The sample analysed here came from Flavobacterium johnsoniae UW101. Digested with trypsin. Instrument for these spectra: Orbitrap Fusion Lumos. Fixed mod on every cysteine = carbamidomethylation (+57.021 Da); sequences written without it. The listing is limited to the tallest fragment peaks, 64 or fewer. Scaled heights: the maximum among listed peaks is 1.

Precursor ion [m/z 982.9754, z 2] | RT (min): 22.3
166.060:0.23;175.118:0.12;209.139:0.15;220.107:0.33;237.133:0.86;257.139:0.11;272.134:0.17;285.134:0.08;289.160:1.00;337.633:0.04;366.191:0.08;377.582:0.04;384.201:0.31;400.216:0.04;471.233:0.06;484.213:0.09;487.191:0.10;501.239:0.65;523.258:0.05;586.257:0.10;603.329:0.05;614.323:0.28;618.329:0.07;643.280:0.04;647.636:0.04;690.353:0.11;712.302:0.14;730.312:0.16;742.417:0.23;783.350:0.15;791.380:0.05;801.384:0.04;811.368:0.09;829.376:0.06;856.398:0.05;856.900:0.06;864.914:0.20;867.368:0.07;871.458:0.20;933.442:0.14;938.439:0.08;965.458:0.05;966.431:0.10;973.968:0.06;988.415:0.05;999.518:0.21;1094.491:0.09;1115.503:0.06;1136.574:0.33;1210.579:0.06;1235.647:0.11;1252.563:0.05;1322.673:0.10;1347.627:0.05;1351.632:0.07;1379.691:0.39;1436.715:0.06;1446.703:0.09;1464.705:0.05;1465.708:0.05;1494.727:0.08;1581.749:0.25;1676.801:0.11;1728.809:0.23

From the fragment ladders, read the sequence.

Precursor m/z 982.9754 at 2+ works out to 1963.936 Da neutral mass.

y series (read from the C-terminus; start 19.018, water plus a proton):
y1 175.118: +156.100 = R
y2 289.160: +114.042 = N
y4 501.239: +212.079 = a gap that could be D + P
y5 614.323: +113.084 = L/I
y6 742.417: +128.094 = K
y7 871.458: +129.041 = E
y8 999.518: +128.060 = Q
y9 1136.574: +137.056 = H
y10 1235.647: +99.073 = V
y11 1322.673: +87.026 = S
y12 1379.691: +57.018 = G
y13 1494.727: +115.036 = D
y14 1581.749: +87.022 = S
y15 1728.809: +147.060 = F
Spacing between the final y ion and MH+: 236.13 = a gap that could be H + V

With a proton (1.007) as the starting point, the b ladder from the N-terminus reads:
b2 237.133: +236.126 = a gap that could be H + V
b3 384.201: +147.068 = F
b4 471.233: +87.032 = S
b5 586.257: +115.024 = D
b6 643.280: +57.023 = G
b7 730.312: +87.032 = S
b8 829.376: +99.064 = V
b9 966.431: +137.055 = H
b10 1094.491: +128.060 = Q
b12 1351.632: +257.141 = a gap that could be E + K, or R + T
b13 1464.705: +113.073 = L/I
b15 1676.801: +212.096 = a gap that could be D + P
Remainder from the last b ion to MH+ minus water: 270.13 = a gap that could be N + R

What the steps support is [236.126 Da]FSDGSVHQEKL[212.096 Da]NR; they leave the rest open. Any L could be I.

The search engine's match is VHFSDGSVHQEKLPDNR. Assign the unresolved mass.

Gap 236.126 -> VH (236.127)
Gap 212.096 -> PD (212.080)
Whole peptide: calculated 1963.950 Da, measured 1963.936.

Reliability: confident, 99%
Peak labels: y1 at 175.118, a2 at 209.139, b2 at 237.133, int HF-CO at 257.139, y2-NH3 at 272.134, int HF at 285.134, y2 at 289.160, b3-H2O at 366.191, b3 at 384.201, b4 at 471.233, y4-NH3 at 484.213, int HFSD at 487.191, y4 at 501.239, int HQEK at 523.258, b5 at 586.257, y5 at 614.323, y10^2+ at 618.329, b6 at 643.280, y12^2+ at 690.353, b7-H2O at 712.302, b7 at 730.312, y6 at 742.417, y14^2+ at 791.380, a8 at 801.384, b8-H2O at 811.368, b8 at 829.376, y15-NH3^2+ at 856.398, y15-NH3^2+ M+1 at 856.900, y15^2+ at 864.914, y7 at 871.458, y16^2+ at 933.442, a9 at 938.439, b9 at 966.431, precursor-H2O^2+ at 973.968, y8 at 999.518, b10 at 1094.491, y9 at 1136.574, y10 at 1235.647, y11 at 1322.673, b12 at 1351.632, y12 at 1379.691, a13 at 1436.715, b13-H2O at 1446.703, b13 at 1464.705, b13 M+1 at 1465.708, y13 at 1494.727, y14 at 1581.749, b15 at 1676.801, y15 at 1728.809